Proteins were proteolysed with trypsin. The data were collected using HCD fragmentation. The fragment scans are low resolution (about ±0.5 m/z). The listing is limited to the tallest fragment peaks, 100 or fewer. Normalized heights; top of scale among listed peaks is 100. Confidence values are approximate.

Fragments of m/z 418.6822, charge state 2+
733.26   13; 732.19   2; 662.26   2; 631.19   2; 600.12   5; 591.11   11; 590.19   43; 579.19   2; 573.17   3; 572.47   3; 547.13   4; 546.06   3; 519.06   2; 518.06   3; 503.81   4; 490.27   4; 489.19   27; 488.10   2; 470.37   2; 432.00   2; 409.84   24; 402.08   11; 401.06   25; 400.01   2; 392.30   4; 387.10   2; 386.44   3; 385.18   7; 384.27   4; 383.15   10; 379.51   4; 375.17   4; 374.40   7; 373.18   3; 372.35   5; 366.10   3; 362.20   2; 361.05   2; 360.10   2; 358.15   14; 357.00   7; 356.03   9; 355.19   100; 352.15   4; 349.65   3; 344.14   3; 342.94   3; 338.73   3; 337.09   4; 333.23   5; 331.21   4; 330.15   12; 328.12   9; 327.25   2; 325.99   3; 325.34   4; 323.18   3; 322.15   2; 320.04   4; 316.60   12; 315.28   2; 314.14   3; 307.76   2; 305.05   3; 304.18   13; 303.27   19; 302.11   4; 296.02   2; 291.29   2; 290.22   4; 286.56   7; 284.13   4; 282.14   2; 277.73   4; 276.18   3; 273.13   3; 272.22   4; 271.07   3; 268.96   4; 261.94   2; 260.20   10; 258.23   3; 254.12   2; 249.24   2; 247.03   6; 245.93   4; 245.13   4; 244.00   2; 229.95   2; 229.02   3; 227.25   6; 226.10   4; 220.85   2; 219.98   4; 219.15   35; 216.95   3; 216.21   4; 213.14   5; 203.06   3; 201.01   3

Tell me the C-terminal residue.
Arginine [R].

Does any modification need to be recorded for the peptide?
None to report.

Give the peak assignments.
219.15 a2; 229.02 b2-H2O; 247.03 b2; 303.27 y2; 330.15 b3-H2O; 409.84 p-H2O++; 489.19 y4; 490.27 y4 iso1; 590.19 y5; 591.11 y5 iso1; 662.26 b6

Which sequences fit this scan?
#1 DMTGEQR	confident, 99%

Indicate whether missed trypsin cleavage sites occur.
No.

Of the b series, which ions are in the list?
b2 and b6.

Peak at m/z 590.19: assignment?
m/z: 590.19 | Ion: y5 | Description: the last 5 residues (TGEQR), charge 1+

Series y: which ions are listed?
y2, y4 and y5.